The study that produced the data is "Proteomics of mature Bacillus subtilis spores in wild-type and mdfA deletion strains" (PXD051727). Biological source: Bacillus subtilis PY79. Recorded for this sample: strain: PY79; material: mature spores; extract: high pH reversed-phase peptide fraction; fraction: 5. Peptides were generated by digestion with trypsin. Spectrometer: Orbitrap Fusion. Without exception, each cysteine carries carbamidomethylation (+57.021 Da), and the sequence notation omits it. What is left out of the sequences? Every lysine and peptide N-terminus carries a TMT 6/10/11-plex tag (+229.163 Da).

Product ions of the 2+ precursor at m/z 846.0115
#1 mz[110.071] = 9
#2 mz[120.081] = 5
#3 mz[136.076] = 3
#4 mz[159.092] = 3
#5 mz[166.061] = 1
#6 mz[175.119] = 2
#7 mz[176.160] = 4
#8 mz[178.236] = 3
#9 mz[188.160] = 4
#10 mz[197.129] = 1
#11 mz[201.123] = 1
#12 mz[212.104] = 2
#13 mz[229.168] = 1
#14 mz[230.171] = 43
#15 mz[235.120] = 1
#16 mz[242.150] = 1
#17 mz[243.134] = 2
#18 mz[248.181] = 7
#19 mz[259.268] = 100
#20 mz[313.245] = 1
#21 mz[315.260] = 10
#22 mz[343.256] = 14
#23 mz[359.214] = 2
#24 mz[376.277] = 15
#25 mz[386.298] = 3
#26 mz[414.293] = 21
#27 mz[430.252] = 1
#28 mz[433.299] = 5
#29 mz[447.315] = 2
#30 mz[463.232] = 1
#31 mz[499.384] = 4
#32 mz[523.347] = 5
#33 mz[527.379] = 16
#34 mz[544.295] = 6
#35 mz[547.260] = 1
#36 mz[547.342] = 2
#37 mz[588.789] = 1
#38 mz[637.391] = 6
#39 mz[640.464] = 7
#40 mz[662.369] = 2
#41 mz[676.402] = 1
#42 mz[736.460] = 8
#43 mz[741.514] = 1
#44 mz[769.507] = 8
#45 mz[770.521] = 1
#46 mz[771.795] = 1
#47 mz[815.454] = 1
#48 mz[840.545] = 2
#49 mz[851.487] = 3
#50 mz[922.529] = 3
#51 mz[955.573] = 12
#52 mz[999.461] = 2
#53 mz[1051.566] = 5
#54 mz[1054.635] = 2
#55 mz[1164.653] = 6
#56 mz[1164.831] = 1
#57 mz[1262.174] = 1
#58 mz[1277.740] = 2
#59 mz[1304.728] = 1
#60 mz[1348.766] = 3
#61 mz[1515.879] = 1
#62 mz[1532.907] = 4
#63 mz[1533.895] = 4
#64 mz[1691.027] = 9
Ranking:
* LALLEADVNFK: 99%
Modifications: only the fixed ones
Precursor mass error: +0.8 ppm
Explained intensity: 53%
Cleavages seen: 10 of 10
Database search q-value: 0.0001
Organism: Bacillus subtilis
Measured neutral mass: 1690.008 Da
Order taken from the database: none
Assignments: 120.081 (F immonium), 230.171 (cleaved tag), 315.260 (a1), 343.256 (b1), 376.277 (y1), 386.298 (a2), 414.293 (b2), 499.384 (a3), 523.347 (y2), 527.379 (b3), 637.391 (y3), 640.464 (b4), 736.460 (y4), 741.514 (a5), 769.507 (b5), 840.545 (b6), 851.487 (y5), 922.529 (y6), 955.573 (b7), 1051.566 (y7), 1054.635 (b8), 1164.653 (y8), 1277.740 (y9), 1348.766 (y10), 1691.027 (precursor)